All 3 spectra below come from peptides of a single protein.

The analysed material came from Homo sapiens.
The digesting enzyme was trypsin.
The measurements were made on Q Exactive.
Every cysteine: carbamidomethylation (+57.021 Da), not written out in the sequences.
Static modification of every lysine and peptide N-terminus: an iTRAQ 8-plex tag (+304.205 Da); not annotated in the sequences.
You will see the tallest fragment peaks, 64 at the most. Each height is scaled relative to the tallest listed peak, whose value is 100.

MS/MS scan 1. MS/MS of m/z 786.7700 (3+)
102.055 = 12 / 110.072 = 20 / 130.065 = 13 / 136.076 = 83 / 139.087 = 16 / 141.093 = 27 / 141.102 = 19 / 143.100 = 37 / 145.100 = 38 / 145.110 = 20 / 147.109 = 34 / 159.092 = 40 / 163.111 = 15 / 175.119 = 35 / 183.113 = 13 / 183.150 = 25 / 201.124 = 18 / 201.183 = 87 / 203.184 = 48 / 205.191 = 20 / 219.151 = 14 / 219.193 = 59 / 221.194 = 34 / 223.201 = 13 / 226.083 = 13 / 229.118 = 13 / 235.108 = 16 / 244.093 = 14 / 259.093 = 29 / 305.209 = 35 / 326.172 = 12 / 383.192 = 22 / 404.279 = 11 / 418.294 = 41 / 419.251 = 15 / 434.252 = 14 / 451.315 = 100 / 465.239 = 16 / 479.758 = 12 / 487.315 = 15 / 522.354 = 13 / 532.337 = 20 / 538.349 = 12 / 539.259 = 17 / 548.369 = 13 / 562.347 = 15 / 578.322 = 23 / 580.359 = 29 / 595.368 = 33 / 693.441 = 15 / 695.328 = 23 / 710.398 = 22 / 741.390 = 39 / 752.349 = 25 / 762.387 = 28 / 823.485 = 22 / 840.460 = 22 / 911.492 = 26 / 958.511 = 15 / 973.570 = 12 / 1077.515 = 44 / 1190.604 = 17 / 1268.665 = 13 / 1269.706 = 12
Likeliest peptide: CTEGPIDLVFVIDGSK
Est. probability: 90%
Not ruled out: none
Identified fragments:
Imm-E	102.06
intact tag	305.21
y1	451.32
b1	465.24
y2	538.35
y3	595.37
b3	695.33
y4	710.40
b4	752.35
y5	823.49
b7	1077.52
b8	1190.60

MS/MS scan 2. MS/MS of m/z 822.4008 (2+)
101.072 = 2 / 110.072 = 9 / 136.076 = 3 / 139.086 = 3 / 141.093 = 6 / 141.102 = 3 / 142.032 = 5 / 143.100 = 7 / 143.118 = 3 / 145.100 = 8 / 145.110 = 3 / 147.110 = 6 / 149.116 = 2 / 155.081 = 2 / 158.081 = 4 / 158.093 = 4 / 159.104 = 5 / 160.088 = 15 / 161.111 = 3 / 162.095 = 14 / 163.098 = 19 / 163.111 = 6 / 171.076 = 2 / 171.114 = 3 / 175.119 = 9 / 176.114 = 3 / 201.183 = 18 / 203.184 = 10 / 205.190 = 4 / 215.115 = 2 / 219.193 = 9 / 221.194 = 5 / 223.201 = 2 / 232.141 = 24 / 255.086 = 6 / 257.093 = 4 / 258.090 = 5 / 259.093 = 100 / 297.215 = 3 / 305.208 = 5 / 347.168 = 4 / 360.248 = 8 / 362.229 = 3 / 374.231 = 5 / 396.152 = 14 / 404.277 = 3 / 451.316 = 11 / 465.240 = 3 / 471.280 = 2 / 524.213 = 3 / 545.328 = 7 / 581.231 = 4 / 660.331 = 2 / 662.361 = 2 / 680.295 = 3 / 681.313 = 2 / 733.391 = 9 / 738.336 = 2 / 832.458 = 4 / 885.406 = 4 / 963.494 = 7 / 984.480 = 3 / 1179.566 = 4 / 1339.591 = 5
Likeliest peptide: CSEGFVLAEDGR
Est. probability: 99%
Not ruled out: none
Identified fragments:
y1-NH3	158.09
y1	175.12
y2-NH3	215.12
y2	232.14
y3	347.17
b1	465.24
y6	660.33
b3	681.31
b4	738.34
b5	885.41
y9	963.49
b6	984.48
y11	1179.57

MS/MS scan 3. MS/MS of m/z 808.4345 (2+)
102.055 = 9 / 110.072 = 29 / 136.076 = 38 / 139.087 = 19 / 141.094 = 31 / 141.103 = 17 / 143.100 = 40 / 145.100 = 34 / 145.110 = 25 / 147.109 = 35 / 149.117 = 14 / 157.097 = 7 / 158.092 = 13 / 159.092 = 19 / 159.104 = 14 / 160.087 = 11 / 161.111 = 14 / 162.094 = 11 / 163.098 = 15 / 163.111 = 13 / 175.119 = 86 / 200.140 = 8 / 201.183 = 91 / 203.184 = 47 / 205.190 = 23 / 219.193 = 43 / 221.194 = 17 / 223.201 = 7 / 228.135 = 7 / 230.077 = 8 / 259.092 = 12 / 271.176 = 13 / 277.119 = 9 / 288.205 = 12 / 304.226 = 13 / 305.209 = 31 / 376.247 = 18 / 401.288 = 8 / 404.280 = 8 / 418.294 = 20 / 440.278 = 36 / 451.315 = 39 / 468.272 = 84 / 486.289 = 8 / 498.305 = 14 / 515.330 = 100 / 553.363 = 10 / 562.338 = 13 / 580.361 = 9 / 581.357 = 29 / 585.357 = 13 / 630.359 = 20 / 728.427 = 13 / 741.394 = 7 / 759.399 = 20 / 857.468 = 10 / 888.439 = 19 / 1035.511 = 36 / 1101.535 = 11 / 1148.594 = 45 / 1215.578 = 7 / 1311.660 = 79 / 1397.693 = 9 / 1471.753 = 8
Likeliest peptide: YLFEEDNLLR
Est. probability: 99%
Not ruled out: none
Identified fragments:
Imm-E	102.06
Imm-Y	136.08
y1-NH3	158.09
y1	175.12
int. NL-CO	200.14
int. NL	228.14
int. DN	230.08
int. EE	259.09
y2-NH3	271.18
int. FE	277.12
y2	288.21
y3	401.29
a1	440.28
b1	468.27
y4-NH3	498.31
y4	515.33
a2	553.36
b2	581.36
y5	630.36
b3	728.43
y6-H2O	741.39
y6	759.40
b4	857.47
y7	888.44
y8	1035.51
b6	1101.54
y9	1148.59
b7	1215.58
b8-NH3	1311.66

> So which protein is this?
Matrilin-2 (MATN2, O00339).

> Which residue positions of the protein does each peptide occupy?
CSEGFVLAEDGR (633-644), CTEGPIDLVFVIDGSK (649-664), YLFEEDNLLR (884-893).

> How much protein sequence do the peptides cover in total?
Coverage: 38 of 956 residues, 4%.